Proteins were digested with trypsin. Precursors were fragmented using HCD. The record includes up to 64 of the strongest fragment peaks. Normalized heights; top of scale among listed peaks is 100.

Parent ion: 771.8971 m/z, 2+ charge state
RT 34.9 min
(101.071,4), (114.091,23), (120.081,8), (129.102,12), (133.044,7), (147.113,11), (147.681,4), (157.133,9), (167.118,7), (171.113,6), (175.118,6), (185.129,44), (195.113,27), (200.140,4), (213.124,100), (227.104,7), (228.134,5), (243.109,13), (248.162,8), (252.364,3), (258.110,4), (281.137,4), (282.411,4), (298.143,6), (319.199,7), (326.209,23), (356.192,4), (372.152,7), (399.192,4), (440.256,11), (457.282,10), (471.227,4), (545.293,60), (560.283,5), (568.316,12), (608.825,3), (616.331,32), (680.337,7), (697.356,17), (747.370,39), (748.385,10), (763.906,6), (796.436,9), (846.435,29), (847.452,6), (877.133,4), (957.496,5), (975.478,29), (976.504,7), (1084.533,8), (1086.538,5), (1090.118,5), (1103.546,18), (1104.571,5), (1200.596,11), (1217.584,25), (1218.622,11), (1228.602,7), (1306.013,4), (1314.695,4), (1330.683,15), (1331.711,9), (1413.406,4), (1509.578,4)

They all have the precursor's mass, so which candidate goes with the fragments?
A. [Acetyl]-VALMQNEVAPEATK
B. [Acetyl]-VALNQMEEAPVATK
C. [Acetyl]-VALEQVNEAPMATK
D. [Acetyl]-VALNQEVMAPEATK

Answer: D

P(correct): 99%
Annotated peaks:
y1: 147.113
y2: 248.162
y3: 319.199
y5: 545.293
y6: 616.331
y7: 747.370
y8: 846.435
y9: 975.478
y10: 1103.546
y11: 1217.584
y12: 1330.683
b2: 213.124
b3: 326.209
b4: 440.256
b5: 568.316
b6: 697.356
y1-H2O: 129.102
b2-H2O: 195.113
b6-NH3: 680.337
a1: 114.091
a2: 185.129
internal LN-CO: 200.140
internal PE: 227.104
internal LN: 228.134
internal NQ: 243.109
internal QE: 258.110
internal APE: 298.143
internal LNQ: 356.192
internal NQE: 372.152
imm. Q: 101.071